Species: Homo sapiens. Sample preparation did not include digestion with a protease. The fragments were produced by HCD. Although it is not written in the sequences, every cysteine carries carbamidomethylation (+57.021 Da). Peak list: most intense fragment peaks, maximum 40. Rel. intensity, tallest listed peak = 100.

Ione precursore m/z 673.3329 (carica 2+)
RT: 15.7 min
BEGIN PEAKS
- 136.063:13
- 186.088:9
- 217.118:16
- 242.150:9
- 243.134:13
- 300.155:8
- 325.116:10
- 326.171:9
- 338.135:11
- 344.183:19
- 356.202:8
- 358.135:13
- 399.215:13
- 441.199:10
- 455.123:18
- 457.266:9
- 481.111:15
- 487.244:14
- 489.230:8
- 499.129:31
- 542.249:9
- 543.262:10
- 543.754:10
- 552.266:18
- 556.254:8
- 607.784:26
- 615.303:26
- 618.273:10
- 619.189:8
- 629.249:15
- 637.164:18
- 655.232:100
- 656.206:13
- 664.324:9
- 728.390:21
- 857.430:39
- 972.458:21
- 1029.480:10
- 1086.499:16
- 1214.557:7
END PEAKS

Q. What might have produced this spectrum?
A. ARQMQLEDGGQL [99%]

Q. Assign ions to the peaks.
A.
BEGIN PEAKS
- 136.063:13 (none)
- 186.088:9 (none)
- 217.118:16 (none)
- 242.150:9 (y2-H2O)
- 243.134:13 (y2-NH3)
- 300.155:8 (y3-NH3)
- 325.116:10 (none)
- 326.171:9 (none)
- 338.135:11 (none)
- 344.183:19 (none)
- 356.202:8 (b3)
- 358.135:13 (internal DGGQ)
- 399.215:13 (none)
- 441.199:10 (none)
- 455.123:18 (none)
- 457.266:9 (none)
- 481.111:15 (none)
- 487.244:14 (b4)
- 489.230:8 (y5)
- 499.129:31 (none)
- 542.249:9 (none)
- 543.262:10 (none)
- 543.754:10 (b10 2+)
- 552.266:18 (none)
- 556.254:8 (none)
- 607.784:26 (b11 2+)
- 615.303:26 (b5)
- 618.273:10 (y6)
- 619.189:8 (none)
- 629.249:15 (none)
- 637.164:18 (none)
- 655.232:100 (none)
- 656.206:13 (none)
- 664.324:9 (p-H2O 2+)
- 728.390:21 (b6)
- 857.430:39 (b7)
- 972.458:21 (b8)
- 1029.480:10 (b9)
- 1086.499:16 (b10)
- 1214.557:7 (b11)
END PEAKS

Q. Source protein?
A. Ribosome biogenesis protein SLX9 homolog (SLX9, Q9NSI2), residues 219 to 230.

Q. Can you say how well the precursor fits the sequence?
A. The error is +4.2 ppm relative to the theoretical m/z of 673.3301.